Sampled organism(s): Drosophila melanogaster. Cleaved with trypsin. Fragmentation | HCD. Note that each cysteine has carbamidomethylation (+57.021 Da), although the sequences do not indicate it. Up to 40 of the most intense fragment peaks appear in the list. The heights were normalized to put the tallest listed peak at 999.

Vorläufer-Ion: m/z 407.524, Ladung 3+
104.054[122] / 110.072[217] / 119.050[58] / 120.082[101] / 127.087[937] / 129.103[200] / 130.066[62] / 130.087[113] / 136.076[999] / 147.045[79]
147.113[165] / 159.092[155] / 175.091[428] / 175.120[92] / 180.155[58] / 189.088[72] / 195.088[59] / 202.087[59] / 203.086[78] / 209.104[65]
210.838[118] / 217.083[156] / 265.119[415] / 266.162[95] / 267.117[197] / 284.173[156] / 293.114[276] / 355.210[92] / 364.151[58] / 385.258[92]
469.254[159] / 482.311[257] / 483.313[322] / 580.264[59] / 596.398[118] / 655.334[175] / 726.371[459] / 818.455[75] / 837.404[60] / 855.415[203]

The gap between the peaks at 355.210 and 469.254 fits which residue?
A difference of 114.044 is observed; it matches asparagine (N), residue mass 114.043.

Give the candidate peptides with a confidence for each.
AMYEAWNAHK
Conf.: almost certain, 99%
Runners-up: nothing close

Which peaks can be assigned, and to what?
104.054  imm(M)
110.072  imm(H)
129.103  y1-H2O
130.087  y1-NH3
136.076  imm(Y)
147.113  y1
159.092  imm(W)
175.091  a2
203.086  b2
209.104  AH internal
265.119  YE-CO internal
266.162  y2-H2O
284.173  y2
293.114  YE internal
355.210  y3
364.151  YEA internal
469.254  y4
655.334  y5
726.371  y6
837.404  y7-H2O
855.415  y7

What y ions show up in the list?
y1, y2, y3, y4, y5, y6 and y7.